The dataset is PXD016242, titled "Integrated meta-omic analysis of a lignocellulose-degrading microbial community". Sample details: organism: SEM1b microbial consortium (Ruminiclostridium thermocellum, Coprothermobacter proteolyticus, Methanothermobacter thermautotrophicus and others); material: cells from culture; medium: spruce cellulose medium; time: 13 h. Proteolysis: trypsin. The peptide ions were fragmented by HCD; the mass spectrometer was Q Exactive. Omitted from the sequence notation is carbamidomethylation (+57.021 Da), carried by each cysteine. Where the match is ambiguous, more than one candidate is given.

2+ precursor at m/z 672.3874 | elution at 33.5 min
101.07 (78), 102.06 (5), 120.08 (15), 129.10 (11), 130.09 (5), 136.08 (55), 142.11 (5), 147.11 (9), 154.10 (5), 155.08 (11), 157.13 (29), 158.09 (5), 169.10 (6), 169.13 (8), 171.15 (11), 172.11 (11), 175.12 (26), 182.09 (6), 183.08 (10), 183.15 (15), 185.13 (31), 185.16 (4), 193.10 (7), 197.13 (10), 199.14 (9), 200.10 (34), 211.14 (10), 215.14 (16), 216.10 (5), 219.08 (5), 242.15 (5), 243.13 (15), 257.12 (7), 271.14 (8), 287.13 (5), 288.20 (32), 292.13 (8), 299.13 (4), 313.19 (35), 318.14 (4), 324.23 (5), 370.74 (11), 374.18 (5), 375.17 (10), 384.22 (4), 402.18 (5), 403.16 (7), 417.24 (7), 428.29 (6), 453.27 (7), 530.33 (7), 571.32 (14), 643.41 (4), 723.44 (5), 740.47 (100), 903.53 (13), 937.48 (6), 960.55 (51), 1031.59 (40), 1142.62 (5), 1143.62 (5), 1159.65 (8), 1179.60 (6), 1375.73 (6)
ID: LAQAGYPILELR (99%)
Molecular formula: C62H102N16O17; Precursor error: -0.5 ppm; Backbone bonds with an ion: 10 of 11; Observed mass: 1342.760 Da; Order not shown by the fragments: L1-A2
Peak assignments:
- 175.12: y1
- 288.20: y2
- 417.24: y3
- 530.33: y4
- 643.41: y5
- 740.47: y6
- 370.74: y6^2+
- 903.53: y7
- 960.55: y8
- 1031.59: y9
- 1159.65: y10
- 185.13: b2
- 313.19: b3
- 384.22: b4
- 158.09: y1-NH3
- 723.44: y6-NH3
- 1142.62: y10-NH3
- 571.32: y10-H2O^2+
- 157.13: a2
- 172.11: int(AQ-CO)
- 183.15: int(PI-CO)
- 200.10: int(AQ)
- 211.14: int(PI)
- 215.14: int(LE-CO)
- 243.13: int(LE)
- 257.12: int(QAG)
- 271.14: int(AQA)
- 292.13: int(AGY)
- 318.14: int(GYP)
- 324.23: int(PIL)
- 453.27: int(PILE)
- 101.07: imm Q
- 102.06: imm E
- 136.08: imm Y
- 1143.62: y10-NH3 M+1